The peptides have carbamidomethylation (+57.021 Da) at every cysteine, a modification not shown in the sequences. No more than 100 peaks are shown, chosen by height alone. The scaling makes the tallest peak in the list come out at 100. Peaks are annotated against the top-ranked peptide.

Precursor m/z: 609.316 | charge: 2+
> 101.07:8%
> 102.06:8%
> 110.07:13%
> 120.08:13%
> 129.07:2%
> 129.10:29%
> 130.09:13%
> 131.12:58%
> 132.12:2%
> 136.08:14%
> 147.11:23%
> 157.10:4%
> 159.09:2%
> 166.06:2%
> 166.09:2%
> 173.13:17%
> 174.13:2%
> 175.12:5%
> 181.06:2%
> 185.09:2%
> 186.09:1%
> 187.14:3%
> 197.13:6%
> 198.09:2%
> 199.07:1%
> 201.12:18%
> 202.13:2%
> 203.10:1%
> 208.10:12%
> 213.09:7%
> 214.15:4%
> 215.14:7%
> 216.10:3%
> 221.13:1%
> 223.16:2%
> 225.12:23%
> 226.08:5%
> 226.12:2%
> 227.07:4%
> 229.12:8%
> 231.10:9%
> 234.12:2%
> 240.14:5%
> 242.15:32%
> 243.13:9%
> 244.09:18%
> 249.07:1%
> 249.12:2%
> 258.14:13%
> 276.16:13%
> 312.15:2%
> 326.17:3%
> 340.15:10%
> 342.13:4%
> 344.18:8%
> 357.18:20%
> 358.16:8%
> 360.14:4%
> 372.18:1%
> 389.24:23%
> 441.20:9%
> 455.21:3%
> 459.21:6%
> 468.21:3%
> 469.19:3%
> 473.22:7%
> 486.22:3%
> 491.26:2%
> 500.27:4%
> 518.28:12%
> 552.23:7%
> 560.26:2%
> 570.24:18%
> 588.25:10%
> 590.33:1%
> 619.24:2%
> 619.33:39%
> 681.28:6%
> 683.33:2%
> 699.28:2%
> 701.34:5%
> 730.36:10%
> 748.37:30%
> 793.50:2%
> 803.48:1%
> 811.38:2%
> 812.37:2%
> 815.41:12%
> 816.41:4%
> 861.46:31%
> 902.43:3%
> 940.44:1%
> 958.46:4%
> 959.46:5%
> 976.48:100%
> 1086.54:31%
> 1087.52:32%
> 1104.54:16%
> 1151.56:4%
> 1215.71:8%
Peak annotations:
mz,ion
101.07,Q immonium
102.06,E immonium
129.10,y1-H2O
130.09,y1-NH3
147.11,y1
201.12,internal DL-CO
202.13,internal DL-CO M+1
203.10,internal ET-CO
213.09,internal ET-H2O
214.15,a2
215.14,internal LE-CO
216.10,internal QD-CO
225.12,b2-NH3
226.12,b2-NH3 M+1
229.12,internal DL
231.10,internal ET
242.15,b2
243.13,internal LE
244.09,internal QD
258.14,y2-H2O
276.16,y2
326.17,internal LET-H2O
340.15,b3-NH3
342.13,internal ETE-H2O
344.18,internal LET
357.18,b3
360.14,internal ETE
372.18,internal ELE
389.24,y3
459.21,internal DLET
473.22,internal LETE
486.22,internal QDLE
500.27,y4-H2O
518.28,y4
619.33,y5
683.33,b6-NH3
730.36,y6-H2O
748.37,y6
811.38,b7-H2O
812.37,b7-NH3
861.46,y7
959.46,y8-NH3
976.48,y8
1086.54,y9-H2O
1087.52,y9-NH3
1104.54,y9
Match: IQDLETELEK
Estimated probability: 99%
Mods: none
Chemical formula: C52H88N12O21
Calculated mass: 1216.6187 Da
Share of listed intensity explained: 68%
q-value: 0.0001

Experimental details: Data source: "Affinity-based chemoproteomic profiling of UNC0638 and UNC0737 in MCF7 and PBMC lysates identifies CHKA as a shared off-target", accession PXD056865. Material from Homo sapiens was analysed. Affinity-based chemoproteomics was used to find protein targets of the G9a/GLP inhibitor UNC0638 and its inactive control UNC0737. A biotinylated UNC0638 analogue on streptavidin beads enriched binders from MCF7 or PBMC lysates pre-incubated with DMSO, UNC0638 or UNC0737 as competitors. Sample conditions: strain: MCF7; material: whole cell lysate; extract: affinity pull-down on immobilised UNC0965 (biotinylated UNC0638). Enzyme used for proteolysis: trypsin. Measured on Q Exactive. Charge deconvolution was applied to those fragments whose charge was readable.